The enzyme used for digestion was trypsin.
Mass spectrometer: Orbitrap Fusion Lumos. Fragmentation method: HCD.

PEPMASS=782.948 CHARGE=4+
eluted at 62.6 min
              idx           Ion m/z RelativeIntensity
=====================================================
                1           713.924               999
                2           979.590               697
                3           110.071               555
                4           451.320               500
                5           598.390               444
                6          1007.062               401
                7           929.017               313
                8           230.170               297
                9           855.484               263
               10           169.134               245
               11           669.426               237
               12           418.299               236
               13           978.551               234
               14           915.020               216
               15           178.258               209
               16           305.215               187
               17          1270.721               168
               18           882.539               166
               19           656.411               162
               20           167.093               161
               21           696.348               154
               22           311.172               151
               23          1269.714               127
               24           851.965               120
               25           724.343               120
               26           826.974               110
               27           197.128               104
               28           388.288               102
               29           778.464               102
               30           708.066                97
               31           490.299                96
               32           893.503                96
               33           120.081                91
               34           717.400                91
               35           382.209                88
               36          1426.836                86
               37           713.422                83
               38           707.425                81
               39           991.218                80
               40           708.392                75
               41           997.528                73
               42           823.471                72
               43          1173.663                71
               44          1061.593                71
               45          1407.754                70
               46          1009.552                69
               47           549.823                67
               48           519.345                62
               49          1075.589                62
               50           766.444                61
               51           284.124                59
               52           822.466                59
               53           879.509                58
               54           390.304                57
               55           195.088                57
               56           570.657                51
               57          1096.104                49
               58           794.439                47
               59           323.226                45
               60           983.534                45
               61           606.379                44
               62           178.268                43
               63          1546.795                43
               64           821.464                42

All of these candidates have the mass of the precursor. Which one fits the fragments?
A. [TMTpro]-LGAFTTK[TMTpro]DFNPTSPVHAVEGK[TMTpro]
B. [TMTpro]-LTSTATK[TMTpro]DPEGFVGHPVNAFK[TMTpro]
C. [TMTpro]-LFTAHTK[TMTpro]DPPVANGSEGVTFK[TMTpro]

B; [TMTpro]-LTSTATK[TMTpro]DPEGFVGHPVNAFK[TMTpro]. Count of matched b and y ions: 3 for A, 24 for B and 5 for C.

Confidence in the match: confident
Annotated peaks:
  451.320 y_1
  598.390 y_2
  669.426 y_3
  882.539 y_5
  979.590 y_6
  490.299 y_6++
  1173.663 y_8
  851.965 y_13++
  418.299 b_1
  519.345 b_2
  606.379 b_3
  707.425 b_4
  778.464 b_5
  879.509 b_6
  656.411 b_7++
  1426.836 b_8
  713.924 b_8++
  826.974 b_10++
  855.484 b_11++
  929.017 b_12++
  978.551 b_13++
  1007.062 b_14++
  1075.589 b_15++
  717.400 b_15+++
  766.444 y_4-NH3
  794.439 y_12-H2O++
  390.304 a_1
  167.093 int. GH-CO
  169.134 int. PV-CO
  195.088 int. GH
  197.128 int. PV
  284.124 int. PEG
  311.172 int. PVN
  382.209 int. PVNA
  110.071 imm H
  120.081 imm F
  305.215 intact tag